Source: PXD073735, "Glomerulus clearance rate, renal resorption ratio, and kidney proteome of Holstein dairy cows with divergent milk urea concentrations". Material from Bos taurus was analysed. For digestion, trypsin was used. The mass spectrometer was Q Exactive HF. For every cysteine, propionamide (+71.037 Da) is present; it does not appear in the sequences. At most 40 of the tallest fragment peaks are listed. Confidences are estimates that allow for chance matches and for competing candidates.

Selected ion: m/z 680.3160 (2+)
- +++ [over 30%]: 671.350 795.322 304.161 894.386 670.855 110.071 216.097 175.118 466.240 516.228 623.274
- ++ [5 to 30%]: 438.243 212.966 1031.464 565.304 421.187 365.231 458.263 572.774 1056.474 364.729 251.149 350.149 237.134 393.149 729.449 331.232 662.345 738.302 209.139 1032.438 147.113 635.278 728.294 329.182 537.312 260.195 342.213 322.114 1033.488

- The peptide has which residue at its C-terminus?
  Arginine, symbol R.

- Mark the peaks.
  y1 +R (175.118), y2 +E (304.161), y5 +GFD (623.274), y6 +N(deam) (738.302), y7 +G (795.322), y8 +V (894.386), y9 +H (1031.464), y9(2+) (516.228), y10(2+) +L (572.774), b2 +TN (216.097), b3 +L (329.182), b4 +H (466.240), b5 +V (565.304), b10 (1056.474), a4 (438.243), a5 (537.312), internal HV-28 (209.139), internal HV (237.134), internal LH (251.149), Imm-H (110.071)

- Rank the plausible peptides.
  TNLHVGN(deam)GFDER
Assignment confidence: 98%
Other contenders: -

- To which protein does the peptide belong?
  Succinate-semialdehyde dehydrogenase (ALDH5A1, A0AAA9TXM1), residues 357 to 368.

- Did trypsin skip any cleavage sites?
  No missed cleavages.

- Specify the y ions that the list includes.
  y1, y2, y5, y6, y7, y8, y9 and y10.

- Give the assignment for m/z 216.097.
  The ion at m/z 216.097 is b2, corresponding to the first 2 residues (TN), charge 1+.